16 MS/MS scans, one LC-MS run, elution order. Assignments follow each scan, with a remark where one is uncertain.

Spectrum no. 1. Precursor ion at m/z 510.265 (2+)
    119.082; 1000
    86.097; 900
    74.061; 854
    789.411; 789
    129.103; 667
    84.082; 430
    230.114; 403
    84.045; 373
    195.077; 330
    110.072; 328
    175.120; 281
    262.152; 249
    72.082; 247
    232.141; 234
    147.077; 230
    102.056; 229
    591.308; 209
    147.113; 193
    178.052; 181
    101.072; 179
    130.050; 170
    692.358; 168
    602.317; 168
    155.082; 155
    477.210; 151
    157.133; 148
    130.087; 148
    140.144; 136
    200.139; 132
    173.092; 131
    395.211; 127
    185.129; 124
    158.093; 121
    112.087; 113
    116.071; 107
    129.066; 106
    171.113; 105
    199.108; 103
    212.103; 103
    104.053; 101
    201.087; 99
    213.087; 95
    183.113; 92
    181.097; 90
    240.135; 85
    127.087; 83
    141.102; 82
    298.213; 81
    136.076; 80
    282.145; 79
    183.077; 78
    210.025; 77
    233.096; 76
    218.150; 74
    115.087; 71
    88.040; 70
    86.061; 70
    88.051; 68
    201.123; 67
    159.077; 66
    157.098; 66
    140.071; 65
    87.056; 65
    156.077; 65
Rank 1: TQPTTVESR isolated at M+1
Estimated confidence: 99%
Alternative assignments: nothing close
Fragment ions: 72.082 is immonium V | 74.061 is a1 | 84.045 is immonium E-H2O | 101.072 is immonium Q | 102.056 is immonium E | 112.087 is immonium R-NH3 | 158.093 is y1-NH3 | 175.120 is y1 | 212.103 is b2-H2O | 213.087 is b2-NH3 | 230.114 is b2 | 262.152 is y2 | 395.211 is y7^2 | 591.308 is y5 | 692.358 is y6 | 789.411 is y7

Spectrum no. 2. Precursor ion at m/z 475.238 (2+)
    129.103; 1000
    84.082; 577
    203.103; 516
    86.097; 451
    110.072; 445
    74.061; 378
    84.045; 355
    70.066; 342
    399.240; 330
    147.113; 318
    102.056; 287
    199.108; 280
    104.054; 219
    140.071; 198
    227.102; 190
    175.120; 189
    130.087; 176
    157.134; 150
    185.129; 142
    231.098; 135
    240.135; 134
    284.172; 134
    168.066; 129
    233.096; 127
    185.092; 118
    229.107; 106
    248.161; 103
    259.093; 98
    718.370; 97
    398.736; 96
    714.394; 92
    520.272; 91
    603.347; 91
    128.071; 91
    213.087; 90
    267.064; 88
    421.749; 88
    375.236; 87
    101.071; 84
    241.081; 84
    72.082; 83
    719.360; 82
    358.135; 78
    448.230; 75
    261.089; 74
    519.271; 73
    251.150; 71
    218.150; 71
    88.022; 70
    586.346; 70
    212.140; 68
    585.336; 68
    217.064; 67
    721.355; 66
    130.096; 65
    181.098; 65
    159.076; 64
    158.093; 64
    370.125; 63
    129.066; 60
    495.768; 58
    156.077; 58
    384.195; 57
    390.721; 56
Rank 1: TEDGANITK isolated at M+1
Estimated confidence: 65%
Alternative assignments: nothing close
Fragment ions: 74.061 is a1 | 84.045 is immonium E-H2O | 84.082 is immonium K-NH3 | 86.097 is immonium L/I | 102.056 is immonium E | 129.103 is y1-H2O | 130.087 is y1-NH3 | 147.113 is y1 | 203.103 is a2 | 213.087 is b2-H2O | 231.098 is b2 | 248.161 is y2 | 358.135 is internal-DGAN | 585.336 is y6-H2O | 603.347 is y6 | 718.370 is y7

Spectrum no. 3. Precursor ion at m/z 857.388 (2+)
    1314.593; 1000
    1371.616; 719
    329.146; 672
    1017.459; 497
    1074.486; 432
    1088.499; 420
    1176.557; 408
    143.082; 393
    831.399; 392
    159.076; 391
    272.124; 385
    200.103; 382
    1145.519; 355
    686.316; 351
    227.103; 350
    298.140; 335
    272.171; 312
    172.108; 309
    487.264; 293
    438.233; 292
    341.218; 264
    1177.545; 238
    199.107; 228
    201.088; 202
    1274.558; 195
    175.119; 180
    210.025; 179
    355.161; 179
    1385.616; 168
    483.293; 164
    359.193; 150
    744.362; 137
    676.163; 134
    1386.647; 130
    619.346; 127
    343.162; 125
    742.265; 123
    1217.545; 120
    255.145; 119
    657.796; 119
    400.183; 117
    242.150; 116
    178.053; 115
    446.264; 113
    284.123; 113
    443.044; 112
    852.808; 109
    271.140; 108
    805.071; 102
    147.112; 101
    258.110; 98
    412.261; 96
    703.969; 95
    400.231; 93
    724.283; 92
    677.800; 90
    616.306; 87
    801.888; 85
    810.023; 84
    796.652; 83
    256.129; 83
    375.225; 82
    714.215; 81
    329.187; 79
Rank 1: (cam)-AAEAPEAGESQESQPR
Estimated confidence: 50%
Alternative assignments: AAEAPEAGE(cam)SQESQPR (10%)
These differ only in where the modification sits.
Fragment ions (top candidate): 172.108 is a2 | 175.119 is y1 | 200.103 is b2 | 255.145 is y2-NH3 | 258.110 is internal-EAG | 272.124 is internal-AEA | 272.171 is y2 | 298.140 is internal-EAP | 329.146 is b3 | 355.161 is internal-PEAG | 400.183 is b4 | 400.231 is y3 | 487.264 is y4 | 616.306 is y5 | 657.796 is y12^2 | 744.362 is y6 | 831.399 is y7 | 1017.459 is y9 | 1088.499 is y10 | 1217.545 is y11 | 1314.593 is y12 | 1385.616 is y13

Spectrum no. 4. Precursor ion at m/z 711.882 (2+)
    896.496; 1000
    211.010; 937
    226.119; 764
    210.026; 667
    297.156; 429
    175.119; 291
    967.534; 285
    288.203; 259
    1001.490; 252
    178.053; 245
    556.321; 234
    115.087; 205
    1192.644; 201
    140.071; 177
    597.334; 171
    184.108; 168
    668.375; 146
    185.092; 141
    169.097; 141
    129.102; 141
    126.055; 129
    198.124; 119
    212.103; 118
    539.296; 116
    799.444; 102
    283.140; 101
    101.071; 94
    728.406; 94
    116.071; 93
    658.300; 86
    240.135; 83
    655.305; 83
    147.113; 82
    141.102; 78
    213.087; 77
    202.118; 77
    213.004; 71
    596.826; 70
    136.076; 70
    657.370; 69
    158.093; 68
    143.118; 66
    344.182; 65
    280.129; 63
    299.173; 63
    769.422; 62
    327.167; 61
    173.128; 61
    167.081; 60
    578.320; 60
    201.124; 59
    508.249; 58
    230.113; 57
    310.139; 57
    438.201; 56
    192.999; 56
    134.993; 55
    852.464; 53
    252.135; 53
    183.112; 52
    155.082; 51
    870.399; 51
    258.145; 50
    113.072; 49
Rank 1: QTPQAPAATPGQVR isolated at M+1
Estimated confidence: 99%
Alternative assignments: nothing close
Fragment ions: 101.071 is a1 | 158.093 is y1-NH3 | 175.119 is y1 | 202.118 is a2 | 212.103 is b2-H2O | 213.087 is b2-NH3 | 230.113 is b2 | 240.135 is internal-APA | 283.140 is internal-PGQ | 297.156 is internal-PQA | 299.173 is a3 | 310.139 is b3-NH3 | 327.167 is b3 | 438.201 is b4-NH3 | 508.249 is b5-H2O | 539.296 is y5-NH3 | 556.321 is y5 | 596.826 is y12^2 | 657.370 is y6 | 728.406 is y7 | 799.444 is y8 | 896.496 is y9 | 967.534 is y10 | 1192.644 is y12

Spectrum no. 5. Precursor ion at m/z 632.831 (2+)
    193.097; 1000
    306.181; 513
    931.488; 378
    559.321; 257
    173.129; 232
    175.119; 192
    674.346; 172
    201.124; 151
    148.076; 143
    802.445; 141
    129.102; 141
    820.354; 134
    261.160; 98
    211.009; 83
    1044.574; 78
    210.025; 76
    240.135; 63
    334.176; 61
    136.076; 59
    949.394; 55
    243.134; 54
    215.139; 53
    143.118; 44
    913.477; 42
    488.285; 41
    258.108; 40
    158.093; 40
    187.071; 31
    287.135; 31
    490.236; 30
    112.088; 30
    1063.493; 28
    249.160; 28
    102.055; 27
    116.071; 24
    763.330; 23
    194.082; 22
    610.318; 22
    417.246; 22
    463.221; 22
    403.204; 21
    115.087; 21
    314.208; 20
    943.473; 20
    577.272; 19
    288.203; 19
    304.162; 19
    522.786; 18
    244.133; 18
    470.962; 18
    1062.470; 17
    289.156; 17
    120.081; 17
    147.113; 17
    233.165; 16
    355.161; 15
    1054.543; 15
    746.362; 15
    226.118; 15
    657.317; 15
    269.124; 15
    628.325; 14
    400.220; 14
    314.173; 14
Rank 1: (cam)-YIEKDAALER
Estimated confidence: 85%
Alternative assignments: nothing close
Fragment ions: 102.055 is immonium E | 112.088 is immonium R-NH3 | 136.076 is immonium Y | 158.093 is y1-NH3 | 175.119 is y1 | 187.071 is internal-DA | 193.097 is a1 | 215.139 is internal-IE-CO | 243.134 is internal-IE | 258.108 is internal-DAA | 287.135 is y2-NH3 | 304.162 is y2 | 306.181 is a2 | 314.173 is internal-ALE | 334.176 is b2 | 400.220 is y3-NH3 | 417.246 is y3 | 463.221 is b3 | 488.285 is y4 | 522.786 is y9^2 | 559.321 is y5 | 657.317 is y6-NH3 | 674.346 is y6 | 802.445 is y7 | 913.477 is y8-H2O | 931.488 is y8 | 1044.574 is y9

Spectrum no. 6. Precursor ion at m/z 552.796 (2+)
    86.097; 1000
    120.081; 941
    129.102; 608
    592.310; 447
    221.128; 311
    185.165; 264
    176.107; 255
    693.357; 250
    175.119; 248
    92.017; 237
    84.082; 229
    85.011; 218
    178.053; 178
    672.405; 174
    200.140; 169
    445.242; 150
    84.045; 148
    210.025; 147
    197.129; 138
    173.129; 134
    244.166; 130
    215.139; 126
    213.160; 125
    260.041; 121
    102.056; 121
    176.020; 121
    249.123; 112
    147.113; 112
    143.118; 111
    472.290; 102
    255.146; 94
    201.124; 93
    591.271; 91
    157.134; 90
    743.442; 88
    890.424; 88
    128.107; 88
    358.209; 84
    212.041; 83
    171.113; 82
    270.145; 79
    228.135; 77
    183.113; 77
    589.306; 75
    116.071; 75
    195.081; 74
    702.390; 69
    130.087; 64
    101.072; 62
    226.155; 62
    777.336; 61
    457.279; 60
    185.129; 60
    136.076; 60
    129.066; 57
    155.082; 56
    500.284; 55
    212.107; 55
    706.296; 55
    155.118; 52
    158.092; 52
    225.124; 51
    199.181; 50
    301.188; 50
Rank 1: LVLADTAEDR isolated at M+2
Estimated confidence: 85%
Alternative assignments: nothing close
Fragment ions: 84.045 is immonium E-H2O | 86.097 is immonium L/I | 102.056 is immonium E | 158.092 is y1-NH3 | 175.119 is y1 | 185.165 is a2 | 213.160 is b2 | 591.271 is y5 | 706.296 is y6 | 777.336 is y7 | 890.424 is y8

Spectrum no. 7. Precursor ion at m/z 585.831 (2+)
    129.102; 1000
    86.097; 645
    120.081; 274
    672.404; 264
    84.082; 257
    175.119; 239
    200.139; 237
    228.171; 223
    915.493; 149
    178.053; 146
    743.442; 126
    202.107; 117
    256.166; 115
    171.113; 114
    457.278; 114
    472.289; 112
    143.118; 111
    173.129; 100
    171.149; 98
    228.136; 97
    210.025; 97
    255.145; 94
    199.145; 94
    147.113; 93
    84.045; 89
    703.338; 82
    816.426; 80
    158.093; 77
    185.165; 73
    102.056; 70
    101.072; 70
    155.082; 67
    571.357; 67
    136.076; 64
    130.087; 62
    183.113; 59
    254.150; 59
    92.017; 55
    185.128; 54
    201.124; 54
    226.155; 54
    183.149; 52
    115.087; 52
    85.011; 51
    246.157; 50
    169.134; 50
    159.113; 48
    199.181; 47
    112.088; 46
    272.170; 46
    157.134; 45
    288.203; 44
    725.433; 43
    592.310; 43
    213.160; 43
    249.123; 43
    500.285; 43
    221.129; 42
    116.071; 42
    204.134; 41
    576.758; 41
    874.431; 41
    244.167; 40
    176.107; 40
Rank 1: (cam)-VVVLAQEEAR
Estimated confidence: 50%
Alternative assignments: nothing close
Fragment ions: 84.045 is immonium E-H2O | 86.097 is immonium L/I | 101.072 is immonium Q | 102.056 is immonium E | 112.088 is immonium R-NH3 | 129.102 is a1 | 158.093 is y1-NH3 | 175.119 is y1 | 228.171 is a2 | 246.157 is y2 | 256.166 is b2 | 703.338 is y6 | 816.426 is y7 | 915.493 is y8

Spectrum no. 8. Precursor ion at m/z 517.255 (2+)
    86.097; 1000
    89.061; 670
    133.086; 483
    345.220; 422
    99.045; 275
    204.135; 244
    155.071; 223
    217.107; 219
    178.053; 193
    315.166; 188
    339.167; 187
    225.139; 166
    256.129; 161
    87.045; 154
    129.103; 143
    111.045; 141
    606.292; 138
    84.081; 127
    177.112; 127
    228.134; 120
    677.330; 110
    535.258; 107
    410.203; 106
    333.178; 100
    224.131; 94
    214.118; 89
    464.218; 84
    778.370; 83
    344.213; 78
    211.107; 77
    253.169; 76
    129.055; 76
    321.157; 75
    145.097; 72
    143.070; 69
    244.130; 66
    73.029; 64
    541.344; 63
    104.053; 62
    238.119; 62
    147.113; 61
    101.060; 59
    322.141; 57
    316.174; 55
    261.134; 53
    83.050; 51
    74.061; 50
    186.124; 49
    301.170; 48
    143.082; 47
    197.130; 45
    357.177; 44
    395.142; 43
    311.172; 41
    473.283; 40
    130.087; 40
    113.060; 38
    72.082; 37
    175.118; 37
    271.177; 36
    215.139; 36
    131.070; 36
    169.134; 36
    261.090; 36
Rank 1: (fo)-NLTAAAMEGK
Estimated confidence: 90%
Alternative assignments: nothing close
Fragment ions: 74.061 is immonium T | 84.081 is immonium K-NH3 | 86.097 is immonium L/I | 104.053 is immonium M | 129.103 is y1-H2O | 130.087 is y1-NH3 | 147.113 is y1 | 186.124 is y2-H2O | 204.135 is y2 | 214.118 is internal-AAA | 228.134 is a2 | 238.119 is b2-H2O | 244.130 is internal-TAA | 256.129 is b2 | 315.166 is y3-H2O | 333.178 is y3 | 339.167 is y7^2 | 357.177 is b3 | 410.203 is b4-H2O | 464.218 is y4 | 535.258 is y5 | 606.292 is y6 | 677.330 is y7 | 778.370 is y8

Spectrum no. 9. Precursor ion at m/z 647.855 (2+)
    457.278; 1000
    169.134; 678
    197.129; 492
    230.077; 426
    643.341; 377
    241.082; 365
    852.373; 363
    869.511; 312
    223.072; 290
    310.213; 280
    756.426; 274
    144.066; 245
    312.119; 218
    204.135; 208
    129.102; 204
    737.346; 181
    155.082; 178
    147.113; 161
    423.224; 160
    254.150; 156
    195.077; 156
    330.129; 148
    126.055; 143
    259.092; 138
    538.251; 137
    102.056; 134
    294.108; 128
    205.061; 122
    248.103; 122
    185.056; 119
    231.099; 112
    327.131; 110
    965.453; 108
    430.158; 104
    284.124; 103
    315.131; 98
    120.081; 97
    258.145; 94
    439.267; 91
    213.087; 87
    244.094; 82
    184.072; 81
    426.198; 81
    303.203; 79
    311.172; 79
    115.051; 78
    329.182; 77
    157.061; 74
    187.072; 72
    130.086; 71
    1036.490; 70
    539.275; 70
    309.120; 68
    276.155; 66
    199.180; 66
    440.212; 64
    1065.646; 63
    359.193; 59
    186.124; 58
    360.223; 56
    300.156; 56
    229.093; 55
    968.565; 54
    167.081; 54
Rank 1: NN(deam)PVLIGEPGVGK
Estimated confidence: 55%
Alternative assignments: N(deam)NPVLIGEPGVGK (45%)
These differ only in where the modification sits.
Fragment ions (top candidate): 102.056 is immonium E | 129.102 is y1-H2O | 130.086 is y1-NH3 | 147.113 is y1 | 186.124 is y2-H2O | 204.135 is y2 | 230.077 is b2 | 254.150 is internal-PGV | 284.124 is internal-GEP | 300.156 is internal-IGE | 303.203 is y3 | 309.120 is b3-H2O | 310.213 is internal-PVL | 311.172 is internal-PGVG | 327.131 is b3 | 360.223 is y4 | 426.198 is b4 | 457.278 is y5 | 643.341 is y7 | 756.426 is y8 | 869.511 is y9

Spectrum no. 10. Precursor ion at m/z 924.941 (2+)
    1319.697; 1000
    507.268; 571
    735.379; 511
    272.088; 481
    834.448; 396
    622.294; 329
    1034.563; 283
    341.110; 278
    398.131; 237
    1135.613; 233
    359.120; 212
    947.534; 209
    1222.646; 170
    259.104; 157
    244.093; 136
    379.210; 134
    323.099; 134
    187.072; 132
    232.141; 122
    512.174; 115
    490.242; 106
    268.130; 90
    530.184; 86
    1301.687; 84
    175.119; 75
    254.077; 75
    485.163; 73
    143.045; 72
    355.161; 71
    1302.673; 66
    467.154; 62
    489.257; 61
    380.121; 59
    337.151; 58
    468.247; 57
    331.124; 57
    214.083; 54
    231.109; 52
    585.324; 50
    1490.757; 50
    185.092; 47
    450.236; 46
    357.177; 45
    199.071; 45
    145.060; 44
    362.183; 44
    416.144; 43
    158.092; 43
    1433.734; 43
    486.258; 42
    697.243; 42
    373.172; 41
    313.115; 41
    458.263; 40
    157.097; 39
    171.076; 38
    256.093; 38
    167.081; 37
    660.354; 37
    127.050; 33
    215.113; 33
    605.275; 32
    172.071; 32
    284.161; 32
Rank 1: (fo)-GGESGNPSTSLVLDQFGR
Estimated confidence: 85%
Alternative assignments: nothing close
Fragment ions: 127.050 is internal-SG-H2O | 143.045 is b2 | 145.060 is internal-SG | 157.097 is internal-PS-CO | 158.092 is y1-NH3 | 167.081 is internal-PS-H2O | 172.071 is internal-GN | 175.119 is y1 | 185.092 is internal-PS | 187.072 is internal-GE | 215.113 is y2-NH3 | 232.141 is y2 | 244.093 is a3 | 254.077 is b3-H2O | 259.104 is internal-SGN | 272.088 is b3 | 331.124 is a4 | 341.110 is b4-H2O | 357.177 is internal-LDQ | 359.120 is b4 | 362.183 is y3-NH3 | 373.172 is internal-PSTS | 379.210 is y3 | 398.131 is b5-H2O | 416.144 is b5 | 486.258 is internal-PSTSL | 489.257 is y4-H2O | 490.242 is y4-NH3 | 507.268 is y4 | 512.174 is b6-H2O | 530.184 is b6 | 585.324 is internal-PSTSLV | 605.275 is y5-NH3 | 622.294 is y5 | 660.354 is y12^2 | 697.243 is b8-NH3 | 735.379 is y6 | 834.448 is y7 | 947.534 is y8 | 1034.563 is y9 | 1135.613 is y10 | 1222.646 is y11 | 1301.687 is y12-H2O | 1302.673 is y12-NH3 | 1319.697 is y12 | 1433.734 is y13 | 1490.757 is y14

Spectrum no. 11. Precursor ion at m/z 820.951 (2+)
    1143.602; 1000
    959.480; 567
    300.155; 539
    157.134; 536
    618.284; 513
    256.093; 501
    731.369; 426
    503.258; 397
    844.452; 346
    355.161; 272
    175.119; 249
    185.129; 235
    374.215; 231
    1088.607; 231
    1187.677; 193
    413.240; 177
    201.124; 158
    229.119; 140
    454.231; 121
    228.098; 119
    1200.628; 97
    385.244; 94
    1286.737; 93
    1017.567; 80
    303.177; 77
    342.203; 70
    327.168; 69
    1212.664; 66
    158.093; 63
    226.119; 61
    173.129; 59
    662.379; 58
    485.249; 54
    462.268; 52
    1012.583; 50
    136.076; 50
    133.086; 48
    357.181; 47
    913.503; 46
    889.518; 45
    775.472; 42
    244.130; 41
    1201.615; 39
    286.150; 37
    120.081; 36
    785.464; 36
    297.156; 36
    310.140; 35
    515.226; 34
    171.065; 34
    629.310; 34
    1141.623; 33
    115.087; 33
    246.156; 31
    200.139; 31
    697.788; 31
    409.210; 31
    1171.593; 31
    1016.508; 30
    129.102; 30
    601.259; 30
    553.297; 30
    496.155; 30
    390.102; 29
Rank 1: (+26)-DNVVVAQNLTVSSLR
Estimated confidence: 75%
Alternative assignments: nothing close
Fragment ions: 158.093 is y1-NH3 | 175.119 is y1 | 228.098 is a2 | 256.093 is b2 | 327.168 is a3 | 355.161 is b3 | 454.231 is b4 | 462.268 is y4 | 553.297 is b5 | 662.379 is y6 | 775.472 is y7 | 889.518 is y8 | 1017.567 is y9 | 1088.607 is y10 | 1187.677 is y11 | 1286.737 is y12

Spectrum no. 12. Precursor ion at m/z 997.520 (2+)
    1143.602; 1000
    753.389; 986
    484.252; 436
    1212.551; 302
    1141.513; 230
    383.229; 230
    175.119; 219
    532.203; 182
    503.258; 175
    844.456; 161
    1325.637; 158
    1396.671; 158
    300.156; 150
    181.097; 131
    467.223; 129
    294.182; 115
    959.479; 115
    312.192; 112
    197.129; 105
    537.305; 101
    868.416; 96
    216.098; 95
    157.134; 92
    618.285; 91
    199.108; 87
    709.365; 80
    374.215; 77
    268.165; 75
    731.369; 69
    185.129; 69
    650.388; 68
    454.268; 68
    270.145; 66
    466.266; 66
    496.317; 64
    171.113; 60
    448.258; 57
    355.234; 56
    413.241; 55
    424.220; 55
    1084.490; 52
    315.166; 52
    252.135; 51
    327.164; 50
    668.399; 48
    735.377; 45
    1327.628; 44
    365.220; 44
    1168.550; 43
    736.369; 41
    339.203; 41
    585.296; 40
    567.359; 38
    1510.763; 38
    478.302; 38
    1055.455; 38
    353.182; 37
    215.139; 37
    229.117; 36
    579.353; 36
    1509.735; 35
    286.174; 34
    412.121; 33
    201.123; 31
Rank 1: ITAPTLAIAGTDDPATPPDR isolated at M+1
Estimated confidence: 99%
Alternative assignments: nothing close
Fragment ions: 157.134 is internal-LA-CO | 171.113 is internal-PT-CO | 175.119 is y1 | 181.097 is internal-PT-H2O | 185.129 is internal-LA | 197.129 is b2-H2O | 199.108 is internal-PT | 215.139 is b2 | 252.135 is internal-TAP-H2O | 268.165 is b3-H2O | 270.145 is internal-TAP | 286.174 is b3 | 294.182 is internal-PTL-H2O | 312.192 is internal-PTL | 355.234 is a4 | 365.220 is b4-H2O | 383.229 is b4 | 466.266 is b5-H2O | 467.223 is y4-NH3 | 484.252 is y4 | 496.317 is internal-PTLAI | 579.353 is b6-H2O | 585.296 is y5 | 650.388 is b7-H2O | 668.399 is b7 | 735.377 is y7-H2O | 736.369 is y7-NH3 | 753.389 is y7 | 868.416 is y8 | 1084.490 is y10 | 1141.513 is y11 | 1212.551 is y12 | 1325.637 is y13 | 1396.671 is y14

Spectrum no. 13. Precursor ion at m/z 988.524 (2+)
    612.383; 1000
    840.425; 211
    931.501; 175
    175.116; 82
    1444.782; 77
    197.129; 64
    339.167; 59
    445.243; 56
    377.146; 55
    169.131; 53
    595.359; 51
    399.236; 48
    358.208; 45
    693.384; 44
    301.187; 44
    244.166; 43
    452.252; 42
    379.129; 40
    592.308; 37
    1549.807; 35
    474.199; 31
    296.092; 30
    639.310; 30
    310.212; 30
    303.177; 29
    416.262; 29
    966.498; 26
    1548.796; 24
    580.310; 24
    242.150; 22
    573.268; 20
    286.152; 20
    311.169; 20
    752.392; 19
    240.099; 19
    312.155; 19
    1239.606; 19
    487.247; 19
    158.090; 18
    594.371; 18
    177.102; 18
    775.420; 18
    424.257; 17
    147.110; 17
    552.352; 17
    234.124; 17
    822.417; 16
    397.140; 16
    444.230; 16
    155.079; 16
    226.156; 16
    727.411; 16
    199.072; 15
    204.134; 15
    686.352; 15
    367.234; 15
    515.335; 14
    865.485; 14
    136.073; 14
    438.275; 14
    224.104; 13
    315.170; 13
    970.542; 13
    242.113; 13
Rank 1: GPLASPVLSADGQTVYVSGR isolated at M+2
Estimated confidence: 30%
Alternative assignments: nothing close
Fragment ions: 136.073 is immonium Y | 155.079 is b2 | 158.090 is y1-NH3 | 175.116 is y1 | 966.498 is y9 | 1239.606 is y12 | 1548.796 is y15 | 1549.807 is y15 13C

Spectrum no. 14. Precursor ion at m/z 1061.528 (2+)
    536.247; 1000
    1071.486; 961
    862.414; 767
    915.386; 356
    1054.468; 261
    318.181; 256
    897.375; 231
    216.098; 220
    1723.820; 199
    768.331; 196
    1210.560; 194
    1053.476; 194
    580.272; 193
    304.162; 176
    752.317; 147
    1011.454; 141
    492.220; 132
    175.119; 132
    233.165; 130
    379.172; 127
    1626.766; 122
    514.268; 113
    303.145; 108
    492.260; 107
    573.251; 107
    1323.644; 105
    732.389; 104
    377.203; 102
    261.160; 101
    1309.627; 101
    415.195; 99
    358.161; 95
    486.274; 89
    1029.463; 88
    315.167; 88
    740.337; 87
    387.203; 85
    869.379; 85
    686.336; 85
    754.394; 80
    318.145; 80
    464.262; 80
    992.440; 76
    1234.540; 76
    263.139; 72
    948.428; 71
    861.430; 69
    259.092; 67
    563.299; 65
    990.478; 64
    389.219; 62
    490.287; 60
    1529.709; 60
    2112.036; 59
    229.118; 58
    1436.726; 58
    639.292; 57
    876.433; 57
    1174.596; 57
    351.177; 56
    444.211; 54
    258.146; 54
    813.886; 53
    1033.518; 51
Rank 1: SQVEEIIGQGQQAPSGHIPF
Estimated confidence: 85%
Alternative assignments: nothing close
Fragment ions: 216.098 is b2 | 263.139 is y2 | 315.167 is b3 | 444.211 is b4 | 573.251 is b5 | 686.336 is b6 | 754.394 is y7 | 1323.644 is y13 | 1436.726 is y14

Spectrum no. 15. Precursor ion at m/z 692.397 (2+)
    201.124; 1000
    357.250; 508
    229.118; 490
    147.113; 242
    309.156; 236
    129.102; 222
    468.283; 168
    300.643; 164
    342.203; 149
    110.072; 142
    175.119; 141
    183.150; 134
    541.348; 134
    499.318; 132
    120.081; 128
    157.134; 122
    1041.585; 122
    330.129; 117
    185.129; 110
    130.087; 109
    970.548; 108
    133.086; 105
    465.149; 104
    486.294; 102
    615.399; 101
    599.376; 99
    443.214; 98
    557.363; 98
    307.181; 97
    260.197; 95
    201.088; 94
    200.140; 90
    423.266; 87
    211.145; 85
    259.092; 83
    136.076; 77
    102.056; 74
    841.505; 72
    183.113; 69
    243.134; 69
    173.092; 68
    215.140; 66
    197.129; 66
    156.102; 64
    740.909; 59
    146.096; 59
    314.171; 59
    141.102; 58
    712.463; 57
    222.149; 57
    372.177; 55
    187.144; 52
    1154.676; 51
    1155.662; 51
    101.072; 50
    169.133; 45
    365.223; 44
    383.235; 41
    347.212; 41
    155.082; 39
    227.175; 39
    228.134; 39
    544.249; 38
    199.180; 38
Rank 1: DILAEEILEPLK isolated at M+1
Estimated confidence: 99%
Alternative assignments: nothing close
Fragment ions: 102.056 is immonium E | 129.102 is y1-H2O | 130.087 is y1-NH3 | 147.113 is y1 | 157.134 is internal-LA-CO | 173.092 is internal-AE-CO | 183.150 is internal-PL-CO | 185.129 is internal-LA | 199.180 is internal-IL-CO | 201.088 is internal-AE | 201.124 is a2 | 211.145 is internal-PL | 215.140 is internal-EI-CO | 227.175 is internal-IL | 229.118 is b2 | 243.134 is internal-EI | 259.092 is internal-EE | 260.197 is y2 | 314.171 is internal-LAE | 330.129 is internal-AEE | 342.203 is b3 | 357.250 is y3 | 372.177 is internal-EEI | 443.214 is internal-LAEE | 468.283 is y4-H2O | 486.294 is y4 | 599.376 is y5 | 712.463 is y6 | 841.505 is y7 | 970.548 is y8 | 1041.585 is y9 | 1154.676 is y10

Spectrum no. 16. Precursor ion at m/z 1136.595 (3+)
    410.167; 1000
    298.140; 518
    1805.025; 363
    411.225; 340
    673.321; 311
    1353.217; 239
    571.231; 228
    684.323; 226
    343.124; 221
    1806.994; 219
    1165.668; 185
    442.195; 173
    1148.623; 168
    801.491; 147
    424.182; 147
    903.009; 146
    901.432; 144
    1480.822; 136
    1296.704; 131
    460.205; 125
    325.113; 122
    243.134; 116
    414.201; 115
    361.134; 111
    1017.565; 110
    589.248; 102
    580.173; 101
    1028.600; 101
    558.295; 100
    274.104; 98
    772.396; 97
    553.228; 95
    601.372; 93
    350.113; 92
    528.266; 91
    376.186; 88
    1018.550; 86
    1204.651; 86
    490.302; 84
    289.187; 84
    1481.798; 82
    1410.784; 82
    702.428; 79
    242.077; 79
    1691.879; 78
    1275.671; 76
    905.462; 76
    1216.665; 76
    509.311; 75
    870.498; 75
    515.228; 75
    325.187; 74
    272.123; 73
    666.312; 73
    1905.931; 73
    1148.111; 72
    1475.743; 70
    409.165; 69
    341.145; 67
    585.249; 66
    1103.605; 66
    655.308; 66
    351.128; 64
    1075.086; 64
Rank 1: TDGSVELPAELFDVEPNIALMHQVVTAQLAAK isolated at M+1
Estimated confidence: 99%
Alternative assignments: nothing close
Fragment ions: 274.104 is b3 | 289.187 is y3 | 298.140 is internal-PAE | 325.187 is internal-PNI | 341.145 is internal-EPN | 343.124 is b4-H2O | 361.134 is b4 | 376.186 is internal-LFD | 411.225 is internal-ELPA | 442.195 is b5-H2O | 460.205 is b5 | 509.311 is internal-PNIAL | 558.295 is internal-PAELF | 571.231 is b6-H2O | 589.248 is b6 | 601.372 is y6 | 673.321 is internal-PAELFD | 684.323 is b7-H2O | 702.428 is y7 | 801.491 is y8 | 903.009 is y17^2 | 1028.600 is y10 | 1148.111 is y21^2 | 1148.623 is y11-NH3 | 1165.668 is y11 | 1204.651 is y22^2 | 1296.704 is y12 | 1353.217 is y25^2 | 1480.822 is y14 | 1805.025 is y17

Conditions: The analysed material came from Mycolicibacterium smegmatis MC2 155. Conditions of this sample: strain: MC2155; treatment: anti-FLAG co-immunoprecipitation. Digestion enzyme: trypsin. Instrument used: Q Exactive.